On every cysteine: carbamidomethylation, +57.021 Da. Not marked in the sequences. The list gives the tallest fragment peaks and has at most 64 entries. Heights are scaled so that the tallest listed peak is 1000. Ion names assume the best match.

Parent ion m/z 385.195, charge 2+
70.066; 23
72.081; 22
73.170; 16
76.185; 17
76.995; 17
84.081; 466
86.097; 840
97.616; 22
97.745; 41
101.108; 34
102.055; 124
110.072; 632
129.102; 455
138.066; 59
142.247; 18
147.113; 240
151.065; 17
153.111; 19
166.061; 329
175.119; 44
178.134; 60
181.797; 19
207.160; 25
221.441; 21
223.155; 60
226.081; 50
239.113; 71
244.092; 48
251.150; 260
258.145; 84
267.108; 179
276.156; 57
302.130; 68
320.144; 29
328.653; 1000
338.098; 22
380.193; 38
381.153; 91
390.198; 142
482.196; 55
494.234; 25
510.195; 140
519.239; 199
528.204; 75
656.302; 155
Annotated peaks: y1 +K (147.113) | y2 +E (276.156) | y4 +GG (390.198) | y5 +Q[Deamidated] (519.239) | b2 +HL (251.150) | b3 +Q[Deamidated] (380.193) | b5 +GG (494.234) | y1-H2O (129.102) | y2-H2O (258.145) | a2 (223.155) | int(Q[Deamidated]GG) (244.092) | Imm-K-NH3 (84.081) | Imm-L/I (86.097) | Imm-K (101.108) | Imm-E (102.055) | Imm-H (110.072)
ID: HLQ[Deamidated]GGEK
ID confidence: probable, 95%
Formula: C32H52N10O12 | Calculated monoisotopic mass: 768.3766 Da | Share of listed intensity explained: 58% | Source protein: Cell cycle and apoptosis regulator 2 (CCAR2, A0A8C0NWV8) | Location: 48-54 | Species: Canis lupus | Measured neutral mass: 768.375 Da | Order taken from the database: H1-L2

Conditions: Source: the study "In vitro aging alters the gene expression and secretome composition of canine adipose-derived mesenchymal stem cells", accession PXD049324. The sample is from Canis lupus familiaris. Experimental condition: strain: adipose-derived mesenchymal stem cells; material: secretome (conditioned culture medium); health: healthy donor; medium: serum-free DMEM low glucose, 48 h; extract: TCA/deoxycholate protein precipitation, trypsin digest. Digest: trypsin. The mass spectrometer used for acquisition was Q Exactive Plus.